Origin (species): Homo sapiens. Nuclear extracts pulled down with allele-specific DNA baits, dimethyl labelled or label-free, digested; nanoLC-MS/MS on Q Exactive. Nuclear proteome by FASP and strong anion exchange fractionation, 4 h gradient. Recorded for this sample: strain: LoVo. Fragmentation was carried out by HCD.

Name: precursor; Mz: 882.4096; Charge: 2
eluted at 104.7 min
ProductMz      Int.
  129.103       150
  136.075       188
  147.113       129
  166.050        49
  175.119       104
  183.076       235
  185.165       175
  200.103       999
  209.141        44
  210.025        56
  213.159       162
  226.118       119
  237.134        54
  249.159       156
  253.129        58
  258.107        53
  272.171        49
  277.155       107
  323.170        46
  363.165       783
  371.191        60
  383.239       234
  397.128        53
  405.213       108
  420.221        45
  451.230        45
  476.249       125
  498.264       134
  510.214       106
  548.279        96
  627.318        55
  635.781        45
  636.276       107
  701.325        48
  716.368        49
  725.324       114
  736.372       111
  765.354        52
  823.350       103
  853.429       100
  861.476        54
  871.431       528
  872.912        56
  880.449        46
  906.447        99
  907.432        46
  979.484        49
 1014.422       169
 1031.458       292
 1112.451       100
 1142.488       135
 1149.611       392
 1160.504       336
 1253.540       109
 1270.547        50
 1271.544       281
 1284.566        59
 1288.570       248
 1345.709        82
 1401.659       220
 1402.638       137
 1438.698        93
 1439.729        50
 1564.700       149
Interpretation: AQYLQQ(+0.98)C(+57.02)PFEDHVK (confidence 0.98)
PTMs: deamidation on Q6 and carbamidomethylation on C7; Chemical formula: C78H114N20O25S; Error: +3.5 ppm; Share of listed intensity explained: 69%; Bonds covered: 9 of 13; Source protein: Albumin (ALB, P02768); Position in protein: 52-65; Organism: Homo sapiens; Measured neutral mass: 1762.805 Da; Order taken from the database: A1-Q2, P8-E10, H12-V13
Peaks accounted for:
ion	m/z
y1-H2O	129.103
immonium Y	136.075
y1	147.113
b2-NH3	183.076
b2	200.103
internal HV-CO	209.141
internal HV	237.134
internal YL-CO	249.159
internal QQ(+0.98)	258.107
internal YL	277.155
b3	363.165
internal LQQ(+0.98)	371.191
y3	383.239
internal QYL	405.213
b4	476.249
y4	498.264
y10-H2O 2+	635.781
y10-NH3 2+	636.276
y11 2+	701.325
internal PFEDHV	725.324
y7-H2O	853.429
y7	871.431
y8-NH3	1014.422
y8	1031.458
y9-H2O	1142.488
y9	1160.504
y10-H2O	1270.547
y10-NH3	1271.544
y10	1288.570
y11	1401.659
y12	1564.700